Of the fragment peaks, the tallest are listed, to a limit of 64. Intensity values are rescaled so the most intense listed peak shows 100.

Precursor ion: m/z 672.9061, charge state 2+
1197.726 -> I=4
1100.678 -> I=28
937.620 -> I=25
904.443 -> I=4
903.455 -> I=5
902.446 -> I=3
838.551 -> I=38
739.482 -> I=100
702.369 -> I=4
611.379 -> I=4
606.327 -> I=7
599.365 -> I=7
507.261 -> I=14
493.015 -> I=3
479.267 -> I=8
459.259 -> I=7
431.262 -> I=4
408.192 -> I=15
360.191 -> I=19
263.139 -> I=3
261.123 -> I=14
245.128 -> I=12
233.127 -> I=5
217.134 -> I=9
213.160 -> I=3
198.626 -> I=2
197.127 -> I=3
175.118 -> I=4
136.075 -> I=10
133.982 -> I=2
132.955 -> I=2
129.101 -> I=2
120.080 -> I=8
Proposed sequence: FPYVVPVLAALR (0.99)
Elemental formula: C67H105N15O14
Calculated mass: 1343.7965 Da
Intensity explained: 90%
Bond coverage: 6 of 11
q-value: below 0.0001
Protein match: Serine/threonine-protein kinase WNG2 (ROP34, A0A7J6K7I9)
Protein positions: 214-225
Measured neutral mass: 1343.798 Da
Order not shown by the fragments: P6-L11
Labelled peaks:
1197.726 -> I=4 y11
1100.678 -> I=28 y10
937.620 -> I=25 y9
904.443 -> I=4 unknown
903.455 -> I=5 unknown
902.446 -> I=3 unknown
838.551 -> I=38 y8
739.482 -> I=100 y7
702.369 -> I=4 unknown
611.379 -> I=4 unknown
606.327 -> I=7 b5
599.365 -> I=7 y11^2
507.261 -> I=14 b4
493.015 -> I=3 unknown
479.267 -> I=8 a4
459.259 -> I=7 int. PYVV
431.262 -> I=4 unknown
408.192 -> I=15 b3
360.191 -> I=19 int. PYV
263.139 -> I=3 int. YV
261.123 -> I=14 int. PY
245.128 -> I=12 b2
233.127 -> I=5 int. PY-CO
217.134 -> I=9 a2
213.160 -> I=3 int. VL
198.626 -> I=2 unknown
197.127 -> I=3 int. VP
175.118 -> I=4 y1
136.075 -> I=10 immonium Y
133.982 -> I=2 unknown
132.955 -> I=2 unknown
129.101 -> I=2 unknown
120.080 -> I=8 immonium F

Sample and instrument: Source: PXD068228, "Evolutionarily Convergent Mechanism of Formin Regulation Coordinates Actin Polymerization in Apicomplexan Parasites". The sample analysed here came from Toxoplasma gondii ME49. Digested with trypsin. The instrument was Orbitrap Eclipse.